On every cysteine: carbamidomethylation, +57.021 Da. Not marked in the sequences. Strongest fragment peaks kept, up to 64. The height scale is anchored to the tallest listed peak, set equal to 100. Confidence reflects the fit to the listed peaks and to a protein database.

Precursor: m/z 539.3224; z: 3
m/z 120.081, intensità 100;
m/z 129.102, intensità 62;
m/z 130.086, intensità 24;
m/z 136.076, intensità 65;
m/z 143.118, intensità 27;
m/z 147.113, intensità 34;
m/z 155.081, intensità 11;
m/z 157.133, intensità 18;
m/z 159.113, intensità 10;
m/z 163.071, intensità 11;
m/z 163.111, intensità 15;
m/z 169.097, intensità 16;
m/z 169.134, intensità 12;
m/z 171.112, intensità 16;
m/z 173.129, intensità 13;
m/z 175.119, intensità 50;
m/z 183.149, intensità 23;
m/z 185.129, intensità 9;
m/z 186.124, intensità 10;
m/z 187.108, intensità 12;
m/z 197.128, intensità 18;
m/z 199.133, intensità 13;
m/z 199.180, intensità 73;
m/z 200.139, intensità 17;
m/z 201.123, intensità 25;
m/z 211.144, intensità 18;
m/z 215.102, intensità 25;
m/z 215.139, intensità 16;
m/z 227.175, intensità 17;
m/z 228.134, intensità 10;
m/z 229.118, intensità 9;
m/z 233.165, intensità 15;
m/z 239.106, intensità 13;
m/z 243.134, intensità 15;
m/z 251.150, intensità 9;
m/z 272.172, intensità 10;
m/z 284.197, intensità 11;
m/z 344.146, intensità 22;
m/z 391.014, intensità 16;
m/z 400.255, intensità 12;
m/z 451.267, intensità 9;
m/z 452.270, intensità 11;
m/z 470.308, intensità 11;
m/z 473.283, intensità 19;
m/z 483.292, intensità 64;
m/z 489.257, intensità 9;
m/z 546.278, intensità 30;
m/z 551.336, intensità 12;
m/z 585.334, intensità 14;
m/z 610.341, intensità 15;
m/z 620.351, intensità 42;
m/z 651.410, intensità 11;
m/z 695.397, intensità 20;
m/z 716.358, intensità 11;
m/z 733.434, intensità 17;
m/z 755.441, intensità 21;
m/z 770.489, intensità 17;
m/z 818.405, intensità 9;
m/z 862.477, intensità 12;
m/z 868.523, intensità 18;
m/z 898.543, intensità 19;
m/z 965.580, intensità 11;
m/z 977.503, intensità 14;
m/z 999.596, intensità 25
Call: LIGLGYTQTLRPGVK (99%)
Mods: none
Chemical formula: C74H126N20O20
Monoisotopic mass: 1614.9457 Da
Precursor error: -0.2 ppm
Share of listed intensity explained: 30%
From protein: Non-selective voltage-gated ion channel VDAC3 (VDAC3, Q9Y277)
Ions assigned: y1-H2O 129.102, y1-NH3 130.086, immonium Y 136.076, y1 147.113, a2 199.180, b2 227.175, GLG internal 228.134, b3 284.197, y4 400.255, y11^2 610.341, y13^2 695.397, y7 770.489, y8 898.543, y9 999.596

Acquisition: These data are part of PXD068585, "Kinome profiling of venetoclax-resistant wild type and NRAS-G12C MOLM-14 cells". Origin (species): Homo sapiens. Sample conditions: strain: MOLM-14; material: cells; genotype: NRAS G12C; extract: multiplexed kinase inhibitor bead enrichment. Cleavage enzyme: trypsin. MS/MS on Q Exactive HF, fragmentation by HCD.